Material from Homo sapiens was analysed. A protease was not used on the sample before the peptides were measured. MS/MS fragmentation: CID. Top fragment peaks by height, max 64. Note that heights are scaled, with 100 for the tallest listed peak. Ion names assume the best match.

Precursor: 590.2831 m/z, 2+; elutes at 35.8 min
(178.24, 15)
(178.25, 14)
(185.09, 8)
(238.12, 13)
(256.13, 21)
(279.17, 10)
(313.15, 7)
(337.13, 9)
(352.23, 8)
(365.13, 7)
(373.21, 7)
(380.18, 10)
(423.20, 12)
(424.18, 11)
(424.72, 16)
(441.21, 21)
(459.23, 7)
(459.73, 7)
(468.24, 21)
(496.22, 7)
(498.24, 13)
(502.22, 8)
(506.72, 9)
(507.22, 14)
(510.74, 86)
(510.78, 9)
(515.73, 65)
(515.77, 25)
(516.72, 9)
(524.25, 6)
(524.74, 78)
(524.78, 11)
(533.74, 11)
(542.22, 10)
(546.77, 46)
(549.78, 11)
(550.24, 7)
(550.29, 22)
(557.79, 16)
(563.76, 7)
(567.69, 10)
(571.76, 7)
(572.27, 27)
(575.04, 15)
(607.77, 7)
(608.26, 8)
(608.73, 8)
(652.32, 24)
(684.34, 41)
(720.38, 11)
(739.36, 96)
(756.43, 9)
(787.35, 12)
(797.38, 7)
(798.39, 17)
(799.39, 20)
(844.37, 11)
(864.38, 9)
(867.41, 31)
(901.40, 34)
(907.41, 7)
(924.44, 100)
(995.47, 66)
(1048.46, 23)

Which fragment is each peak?
185.09 b2, 238.12 b3-H2O, 256.13 b3, 279.17 y2, 313.15 b4, 365.13 int(CGGF), 423.20 b5-H2O, 424.18 b5-NH3, 441.21 b5, 496.22 y5, 498.24 y10²⁺, 515.73 b11-H2O²⁺, 524.74 b11²⁺, 546.77 y11²⁺, 652.32 y6, 684.34 b7, 739.36 y7, 787.35 b8, 844.37 b9, 867.41 y8, 901.40 b10, 907.41 y9-NH3, 924.44 y9, 995.47 y10, 1048.46 b11

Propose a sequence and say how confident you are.
1. SPAGQSRCGGFL | very strong, 99%

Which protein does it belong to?
Cathepsin G (CTSG, P08311), residues 42 to 53.

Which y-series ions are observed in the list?
y2, y5, y6, y7, y8, y9, y10 and y11.

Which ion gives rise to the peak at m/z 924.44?
m/z 924.44: y9, the last 9 residues (GQSRCGGFL), charge 1+.

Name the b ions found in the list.
b2, b3, b4, b5, b7, b8, b9, b10 and b11.